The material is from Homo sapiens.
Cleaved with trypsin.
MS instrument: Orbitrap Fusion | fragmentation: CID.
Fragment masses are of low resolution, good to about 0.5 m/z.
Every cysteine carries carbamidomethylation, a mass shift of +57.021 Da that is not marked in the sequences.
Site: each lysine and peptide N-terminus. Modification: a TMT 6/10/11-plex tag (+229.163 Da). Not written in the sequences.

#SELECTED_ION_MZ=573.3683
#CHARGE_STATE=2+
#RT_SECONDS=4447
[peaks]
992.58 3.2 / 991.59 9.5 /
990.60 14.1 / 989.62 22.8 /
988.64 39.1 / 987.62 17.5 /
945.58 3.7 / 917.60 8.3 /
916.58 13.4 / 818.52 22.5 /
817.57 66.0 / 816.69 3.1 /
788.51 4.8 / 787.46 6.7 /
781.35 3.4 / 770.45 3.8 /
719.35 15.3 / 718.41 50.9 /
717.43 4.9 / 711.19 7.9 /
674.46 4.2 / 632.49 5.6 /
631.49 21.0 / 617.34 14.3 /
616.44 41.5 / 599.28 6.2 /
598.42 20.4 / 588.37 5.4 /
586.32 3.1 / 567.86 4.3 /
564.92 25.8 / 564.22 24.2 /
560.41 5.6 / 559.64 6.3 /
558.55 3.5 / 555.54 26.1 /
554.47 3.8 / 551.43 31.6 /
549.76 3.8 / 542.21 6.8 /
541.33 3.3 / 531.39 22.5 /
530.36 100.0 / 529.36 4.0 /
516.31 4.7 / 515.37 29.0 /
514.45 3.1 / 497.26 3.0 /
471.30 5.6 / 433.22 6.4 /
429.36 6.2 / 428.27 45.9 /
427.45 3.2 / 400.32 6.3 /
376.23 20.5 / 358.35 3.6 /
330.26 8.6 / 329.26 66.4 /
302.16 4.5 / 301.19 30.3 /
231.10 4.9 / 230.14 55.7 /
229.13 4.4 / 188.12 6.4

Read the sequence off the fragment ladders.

Converting the precursor at m/z 573.3683 (2+) to neutral mass gives 1144.722 Da.

y ladder, read from the C-terminal end, beginning with water plus a proton (19.018):
y1 376.23: +357.21 = K(+229.16)
y2 433.22: +56.99 = G
y3 530.36: +97.14 = P
y4 631.49: +101.13 = T
y5 718.41: +86.92 = S
y6 817.57: +99.16 = V
Spacing between the final y ion and MH+: 328.16 = V with the terminal +229.16

The b series is read from the N-terminus and starts from a proton (1.007):
b1 329.26: +328.25 = V with the terminal +229.16
b2 428.27: +99.01 = V
b3 515.37: +87.10 = S
b4 616.44: +101.07 = T
b6 770.45: +154.01 = maybe G + P; order not shown
From: last b ion; to: whole peptide (MH+ - H2O); difference: 357.27 = K(+229.16)

For the matched peptide, VVSTPGK, the calculated mass is 1144.722 Da.

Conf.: almost certain
Identified fragments: 376.23 [y1], 433.22 [y2], 530.36 [y3], 631.49 [y4], 718.41 [y5], 817.57 [y6], 329.26 [b1], 428.27 [b2], 515.37 [b3], 616.44 [b4], 770.45 [b6], 358.35 [y1-H2O], 497.26 [b3-H2O], 598.42 [b4-H2O], 301.19 [a1], 400.32 [a2], 588.37 [a4], 564.22 [parent-H2O(2+)], 429.36 [b2 M+1], 516.31 [b3 M+1], 531.39 [y3 M+1], 599.28 [b4-H2O M+1], 617.34 [b4 M+1], 632.49 [y4 M+1], 719.35 [y5 M+1], 818.52 [y6 M+1]